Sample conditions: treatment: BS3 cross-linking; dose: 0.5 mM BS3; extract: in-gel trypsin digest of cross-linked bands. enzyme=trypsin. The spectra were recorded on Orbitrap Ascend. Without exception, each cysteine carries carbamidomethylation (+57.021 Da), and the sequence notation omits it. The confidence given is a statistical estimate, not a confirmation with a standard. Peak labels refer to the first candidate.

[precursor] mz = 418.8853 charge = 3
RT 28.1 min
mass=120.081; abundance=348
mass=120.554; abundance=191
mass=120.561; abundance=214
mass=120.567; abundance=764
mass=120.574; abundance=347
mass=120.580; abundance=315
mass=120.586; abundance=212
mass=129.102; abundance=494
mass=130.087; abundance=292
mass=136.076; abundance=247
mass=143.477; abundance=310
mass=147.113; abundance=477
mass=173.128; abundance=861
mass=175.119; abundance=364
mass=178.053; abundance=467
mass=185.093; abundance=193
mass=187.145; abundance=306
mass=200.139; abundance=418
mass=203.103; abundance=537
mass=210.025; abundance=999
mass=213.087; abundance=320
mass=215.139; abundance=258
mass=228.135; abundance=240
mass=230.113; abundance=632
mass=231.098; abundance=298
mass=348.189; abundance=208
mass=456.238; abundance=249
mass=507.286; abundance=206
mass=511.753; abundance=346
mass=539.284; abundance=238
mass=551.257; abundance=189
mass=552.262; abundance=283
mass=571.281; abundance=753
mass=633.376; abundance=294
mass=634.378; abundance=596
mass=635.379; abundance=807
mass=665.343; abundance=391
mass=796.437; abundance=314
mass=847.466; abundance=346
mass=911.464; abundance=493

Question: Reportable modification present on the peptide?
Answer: Yes, oxidation on M7.

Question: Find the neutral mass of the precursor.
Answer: M = (m/z − 1.00728) × 3 = 1253.634 Da.

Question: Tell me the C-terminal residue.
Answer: K, that is, lysine.

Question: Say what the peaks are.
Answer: y9^2+ = 571.281, y1-18 = 129.102, y7 = 911.464, y1 = 147.113, imm. F = 120.081, y7-64 = 847.466, y8-18^2+ = 511.753, y6 = 796.437, a2 = 187.145, y1-17 = 130.087, b2 = 215.139, y7^2+ = 456.238, y9-64^2+ = 539.284

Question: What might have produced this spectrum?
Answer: {"ITEDFNM[Oxidation]LKK": "near certain, 99%"}

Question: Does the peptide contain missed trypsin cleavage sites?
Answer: 1: after K9.

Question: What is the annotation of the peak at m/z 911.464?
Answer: That's y7 at m/z 911.464, in other words the last 7 residues (DFNMLKK), charge 1+.

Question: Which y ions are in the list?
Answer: y1, y6, y7 and y9.